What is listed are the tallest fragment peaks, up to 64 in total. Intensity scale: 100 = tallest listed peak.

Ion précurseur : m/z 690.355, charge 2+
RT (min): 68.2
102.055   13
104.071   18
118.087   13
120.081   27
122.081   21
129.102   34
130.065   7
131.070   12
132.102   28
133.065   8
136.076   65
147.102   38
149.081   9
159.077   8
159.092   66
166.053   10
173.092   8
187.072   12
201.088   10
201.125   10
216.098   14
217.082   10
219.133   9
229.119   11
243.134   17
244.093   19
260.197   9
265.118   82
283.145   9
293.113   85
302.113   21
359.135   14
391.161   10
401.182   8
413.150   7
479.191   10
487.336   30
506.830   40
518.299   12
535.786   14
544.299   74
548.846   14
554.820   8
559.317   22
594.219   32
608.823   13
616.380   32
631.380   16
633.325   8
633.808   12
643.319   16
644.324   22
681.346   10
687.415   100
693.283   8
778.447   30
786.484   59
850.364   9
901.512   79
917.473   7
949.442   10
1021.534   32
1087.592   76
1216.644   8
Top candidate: YEWDVAEARKI
Est. probability: 0.99
Other possibilities: none
Chemical formula: C63H94N16O19
Calculated mass: 1378.6881 Da
Matched intensity: 61%
Bonds covered: 9 of 10
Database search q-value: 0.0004
Organism: Homo sapiens
Neutral mass: 1378.695 Da
Residues whose order the peaks leave open: A8-R9
Matched peaks: 102.055 = imm. E, 132.102 = y(1)+, 136.076 = imm. Y, 159.092 = imm. W, 173.092 = int AE-CO, 201.088 = int AE, 260.197 = y(2)+, 265.118 = a(2)+, 293.113 = b(2)+, 302.113 = int WD, 401.182 = int WDV, 479.191 = b(3)+, 487.336 = y(4)+, 535.786 = y(9)-NH3++, 544.299 = y(9)++, 594.219 = b(4)+, 608.823 = y(10)++, 616.380 = y(5)+, 681.346 = prec-H2O++, 687.415 = y(6)+, 693.283 = b(5)+, 786.484 = y(7)+, 901.512 = y(8)+, 1087.592 = y(9)+, 1216.644 = y(10)+

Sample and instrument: Taxonomy: Homo sapiens. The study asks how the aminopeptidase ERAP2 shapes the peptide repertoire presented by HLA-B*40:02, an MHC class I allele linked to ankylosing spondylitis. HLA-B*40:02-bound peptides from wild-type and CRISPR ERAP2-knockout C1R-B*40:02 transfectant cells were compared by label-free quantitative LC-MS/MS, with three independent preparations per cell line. Sample conditions: strain: HMy2.C1R transfected with HLA-B*40:02; material: B lymphoblastoid cells; extract: HLA class I-bound peptides (W6/32 immunoaffinity, acid elution). Digestion: none; peptides measured without protease treatment. Mass spectrometer: Q Exactive. Fragmentation method: HCD.